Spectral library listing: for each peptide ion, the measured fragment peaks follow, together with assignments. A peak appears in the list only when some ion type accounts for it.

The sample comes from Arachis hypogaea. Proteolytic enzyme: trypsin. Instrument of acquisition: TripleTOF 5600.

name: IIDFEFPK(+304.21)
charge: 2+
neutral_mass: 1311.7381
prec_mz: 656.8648
[199.178,419] "a2"
[227.176,131] "b2"
[235.108,235] "internal DF-CO"
[263.101,138] "internal DF"
[277.116,87] "internal FE"
[305.213,66] "cleaved tag"
[342.199,246] "b3"
[376.188,41] "internal IDF"
[451.318,212] "y1"
[548.361,1000] "y2"
[590.318,69] "a5"
[618.307,70] "b5"
[677.426,66] "y3-H2O"
[695.428,125] "y3"
[806.456,73] "y4-H2O"
[824.485,43] "y4"
[971.551,105] "y5"
[1086.589,129] "y6"
Reliability: 99%